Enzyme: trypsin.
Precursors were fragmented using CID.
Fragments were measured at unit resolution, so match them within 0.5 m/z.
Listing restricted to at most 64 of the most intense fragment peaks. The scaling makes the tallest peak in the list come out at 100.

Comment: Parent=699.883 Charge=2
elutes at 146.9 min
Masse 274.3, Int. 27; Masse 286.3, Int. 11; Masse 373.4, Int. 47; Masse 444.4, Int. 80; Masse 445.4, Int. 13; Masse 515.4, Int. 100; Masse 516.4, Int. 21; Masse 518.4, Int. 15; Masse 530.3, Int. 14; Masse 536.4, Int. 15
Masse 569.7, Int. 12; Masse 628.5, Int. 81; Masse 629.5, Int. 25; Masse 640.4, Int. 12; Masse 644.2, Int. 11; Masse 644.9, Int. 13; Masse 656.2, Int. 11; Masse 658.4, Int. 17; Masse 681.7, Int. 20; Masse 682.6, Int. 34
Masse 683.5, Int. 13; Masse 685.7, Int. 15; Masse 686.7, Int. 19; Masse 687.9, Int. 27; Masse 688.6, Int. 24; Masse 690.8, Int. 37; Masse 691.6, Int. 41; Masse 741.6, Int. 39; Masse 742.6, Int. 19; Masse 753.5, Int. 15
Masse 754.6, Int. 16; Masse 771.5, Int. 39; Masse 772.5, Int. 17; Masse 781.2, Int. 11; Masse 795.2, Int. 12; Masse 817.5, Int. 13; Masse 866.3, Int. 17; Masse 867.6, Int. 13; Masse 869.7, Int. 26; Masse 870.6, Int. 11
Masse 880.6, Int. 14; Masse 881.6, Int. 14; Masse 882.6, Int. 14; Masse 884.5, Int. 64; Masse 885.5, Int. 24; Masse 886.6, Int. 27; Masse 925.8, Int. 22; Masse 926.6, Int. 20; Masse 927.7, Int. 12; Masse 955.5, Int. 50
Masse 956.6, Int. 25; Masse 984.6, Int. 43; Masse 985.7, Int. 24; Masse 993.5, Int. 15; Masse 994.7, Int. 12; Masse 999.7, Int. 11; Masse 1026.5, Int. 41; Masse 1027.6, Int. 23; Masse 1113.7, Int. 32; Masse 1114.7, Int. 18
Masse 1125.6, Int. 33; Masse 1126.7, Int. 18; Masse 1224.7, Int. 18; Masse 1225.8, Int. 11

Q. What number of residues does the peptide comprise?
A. It has 13 residues.

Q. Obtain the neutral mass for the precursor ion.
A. Taking the proton mass 1.00728 off the m/z and then multiplying by 2 gives 1397.751 Da.

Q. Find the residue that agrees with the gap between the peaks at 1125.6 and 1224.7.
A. Gap 99.1: valine (V), residue mass 99.1.

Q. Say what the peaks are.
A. 274.3 = y2 +VR | 373.4 = y3 +V | 444.4 = y4 +A | 515.4 = y5 +A | 628.5 = y6 +L | 741.6 = y7 +L | 869.7 = y8 +Q | 984.6 = y9 +D | 1113.7 = y10 +E | 286.3 = b3 +DGL | 530.3 = b5 +ED | 658.4 = b6 +Q | 771.5 = b7 +L | 884.5 = b8 +L | 955.5 = b9 +A | 1026.5 = b10 +A | 1125.6 = b11 +V | 1224.7 = b12 +V | 640.4 = b6-18 | 753.5 = b7-18 | 867.6 = b8-17 | 690.8 = precursor-18(2+) | 445.4 = y4 isotope | 516.4 = y5 isotope | 629.5 = y6 isotope | 742.6 = y7 isotope | 772.5 = b7 isotope | 870.6 = y8 isotope | 885.5 = b8 isotope | 956.6 = b9 isotope | 985.7 = y9 isotope | 1027.6 = b10 isotope | 1114.7 = y10 isotope | 1126.7 = b11 isotope | 1225.8 = b12 isotope

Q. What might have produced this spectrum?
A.
1. DGLEDQLLAAVVR, probability 0.99

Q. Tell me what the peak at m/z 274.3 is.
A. m/z 274.3: y2, the last 2 residues (VR), charge 1+.

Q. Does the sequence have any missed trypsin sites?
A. No missed sites.

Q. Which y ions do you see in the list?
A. y2, y3, y4, y5, y6, y7, y8, y9 and y10.